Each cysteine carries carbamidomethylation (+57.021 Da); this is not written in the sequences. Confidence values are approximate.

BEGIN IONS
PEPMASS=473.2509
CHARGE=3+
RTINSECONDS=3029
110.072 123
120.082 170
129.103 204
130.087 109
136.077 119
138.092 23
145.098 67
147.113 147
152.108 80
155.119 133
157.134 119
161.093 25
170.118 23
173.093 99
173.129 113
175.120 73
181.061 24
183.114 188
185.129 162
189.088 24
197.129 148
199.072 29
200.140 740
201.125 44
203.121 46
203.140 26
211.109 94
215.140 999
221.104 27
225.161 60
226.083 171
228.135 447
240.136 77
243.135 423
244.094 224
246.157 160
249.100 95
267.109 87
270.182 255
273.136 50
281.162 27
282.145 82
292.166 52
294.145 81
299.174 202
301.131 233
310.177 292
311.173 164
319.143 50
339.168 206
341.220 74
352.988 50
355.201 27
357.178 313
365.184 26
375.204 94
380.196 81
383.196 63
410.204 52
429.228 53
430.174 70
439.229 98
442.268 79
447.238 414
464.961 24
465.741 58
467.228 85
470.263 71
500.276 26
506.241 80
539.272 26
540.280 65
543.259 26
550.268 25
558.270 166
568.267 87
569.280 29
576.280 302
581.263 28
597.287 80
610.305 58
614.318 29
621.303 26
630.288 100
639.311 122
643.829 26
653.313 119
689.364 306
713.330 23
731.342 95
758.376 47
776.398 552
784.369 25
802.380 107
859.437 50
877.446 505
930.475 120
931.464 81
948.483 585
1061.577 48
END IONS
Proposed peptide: LENLATSLEHYK [confident, 99%]
Modified residues: none | Elemental formula: C63H100N16O21 | Calculated monoisotopic mass: 1416.7249 Da | Error: +4.2 ppm | Share of listed intensity explained: 74% | Bond coverage: 10 of 11 | Protein match: KIF-binding protein (KIFBP, Q96EK5) | Neutral mass: 1416.731 Da | Residues whose order the peaks leave open: L1-E2
Annotated peaks: 110.072 (immonium H); 129.103 (y1-H2O); 130.087 (y1-NH3); 136.077 (immonium Y); 145.098 (internal AT-CO); 147.113 (y1); 157.134 (internal LA-CO); 161.093 (internal TS-CO); 173.093 (internal AT); 173.129 (internal SL-CO); 183.114 (internal SL-H2O); 185.129 (internal LA); 189.088 (internal TS); 200.140 (internal NL-CO); 201.125 (internal SL); 215.140 (a2); 226.083 (internal EN-H2O); 228.135 (internal NL); 243.135 (b2); 244.094 (internal EN); 249.100 (internal EH-H2O); 267.109 (internal EH); 273.136 (internal HY-CO); 292.166 (y2-H2O); 299.174 (internal NLA); 301.131 (internal HY); 310.177 (y2); 339.168 (b3-H2O); 357.178 (b3); 380.196 (internal LEH); 429.228 (y3-H2O); 430.174 (internal EHY); 439.229 (y7^2); 442.268 (a4); 447.238 (y3); 465.741 (y8-H2O^2); 467.228 (internal SLEH); 470.263 (b4); 543.259 (internal LEHY); 558.270 (y4-H2O); 576.280 (y4); 643.829 (y11-H2O^2); 689.364 (y5); 776.398 (y6); 859.437 (y7-H2O); 877.446 (y7); 930.475 (y8-H2O); 931.464 (y8-NH3); 948.483 (y8); 1061.577 (y9)

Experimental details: Taxon: Homo sapiens. Fragmentation mode: HCD.